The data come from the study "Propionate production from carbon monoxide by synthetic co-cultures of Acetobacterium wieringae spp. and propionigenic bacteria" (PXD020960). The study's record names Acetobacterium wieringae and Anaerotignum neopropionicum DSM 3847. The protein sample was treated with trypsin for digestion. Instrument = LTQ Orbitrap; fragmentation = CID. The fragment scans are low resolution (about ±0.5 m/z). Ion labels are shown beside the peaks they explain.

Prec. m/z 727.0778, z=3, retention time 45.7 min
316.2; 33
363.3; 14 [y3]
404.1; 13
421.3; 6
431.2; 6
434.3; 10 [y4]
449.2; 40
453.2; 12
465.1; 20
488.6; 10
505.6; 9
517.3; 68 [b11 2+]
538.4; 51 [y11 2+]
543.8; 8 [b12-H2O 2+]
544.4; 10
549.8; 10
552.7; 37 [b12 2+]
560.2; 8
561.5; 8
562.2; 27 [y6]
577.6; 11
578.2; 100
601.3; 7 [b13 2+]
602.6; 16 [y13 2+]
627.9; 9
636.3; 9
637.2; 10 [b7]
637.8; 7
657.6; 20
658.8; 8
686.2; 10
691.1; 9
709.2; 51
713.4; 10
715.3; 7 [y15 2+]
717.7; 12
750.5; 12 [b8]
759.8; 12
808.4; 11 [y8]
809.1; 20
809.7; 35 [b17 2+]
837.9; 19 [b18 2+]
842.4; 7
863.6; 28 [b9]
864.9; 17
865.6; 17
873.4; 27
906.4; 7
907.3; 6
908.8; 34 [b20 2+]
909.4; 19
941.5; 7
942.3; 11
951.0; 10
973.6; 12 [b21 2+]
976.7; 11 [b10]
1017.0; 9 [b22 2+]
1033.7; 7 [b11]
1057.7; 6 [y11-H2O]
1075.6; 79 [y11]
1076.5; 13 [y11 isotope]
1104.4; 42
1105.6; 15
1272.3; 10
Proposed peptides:
  [Gln->pyro-Glu]-QGTAKPALIIGAPIGFVGAAESK, probability 99%
Mods: cyclisation to pyroglutamate on the N-terminus; Elemental formula: C100H163N25O29; Monoisotopic mass: 2178.2049 Da; Share of listed intensity explained: 44%; Neutral mass: 2178.212 Da